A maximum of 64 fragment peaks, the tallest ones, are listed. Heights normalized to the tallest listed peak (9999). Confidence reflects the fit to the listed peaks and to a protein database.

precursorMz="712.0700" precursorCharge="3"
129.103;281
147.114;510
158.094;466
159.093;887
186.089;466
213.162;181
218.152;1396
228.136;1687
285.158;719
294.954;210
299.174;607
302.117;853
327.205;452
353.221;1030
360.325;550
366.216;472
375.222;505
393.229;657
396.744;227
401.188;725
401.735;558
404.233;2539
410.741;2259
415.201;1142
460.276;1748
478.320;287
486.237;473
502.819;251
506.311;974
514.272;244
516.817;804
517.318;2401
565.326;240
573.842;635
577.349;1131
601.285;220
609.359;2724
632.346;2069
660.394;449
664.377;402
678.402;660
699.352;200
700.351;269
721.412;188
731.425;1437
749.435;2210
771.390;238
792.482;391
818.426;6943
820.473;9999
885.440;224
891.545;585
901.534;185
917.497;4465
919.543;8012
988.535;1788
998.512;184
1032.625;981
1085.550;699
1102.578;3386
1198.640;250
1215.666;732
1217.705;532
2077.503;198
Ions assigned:
- b9+, 820.473
- b10+, 919.543
- y6+, 818.426
- y7+, 917.497
- y9+, 1102.578
- b13++, 609.359
- y3+, 404.233
- y4+, 517.318
- b9++, 410.741
- b8+, 749.435
- y5+, 632.346
- y8+, 988.535
- b10++, 460.276
- int(LN), 228.136
- b8-H2O+, 731.425
- y2+, 218.152
- int(WDL), 415.201
- b6+, 577.349
- b11+, 1032.625
- b5+, 506.311
- imm W, 159.093
- int(WD), 302.117
- b11++, 516.817
- y10+, 1215.666
- int(VWD), 401.188
- int(NAV), 285.158
- y9-NH3+, 1085.550
- b7+, 678.402
- b4+, 393.229
- b12++, 573.842
- int(LNA), 299.174
- a10+, 891.545
- b9-H2O++, 401.735
- b13+, 1217.705
- y1+, 147.114
- b8++, 375.222
- int(DLWA), 486.237
- b8-H2O++, 366.216
- int(NA), 186.089
- int(NA-CO), 158.094
- int(VLN), 327.205
- b7-H2O+, 660.394
- a9+, 792.482
- a5+, 478.320
- a2+, 129.103
- y10-NH3+, 1198.640
- int(VWDL), 514.272
- b12-NH3++, 565.326
- int(WDLW), 601.285
- b10-H2O+, 901.534
- int(VL), 213.162
Proposed peptide: GVVHLATAAVLNAVWDLWAK
Conf.: 0.99
Alternatives: none
Formula: C101H156N26O25
Calculated mass: 2133.1735 Da
Precursor error: +6.9 ppm
Cleavages seen: 16 of 19
Organism: Homo sapiens

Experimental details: The material is from Homo sapiens. The proteins underwent trypsin digestion. Fragmented using HCD.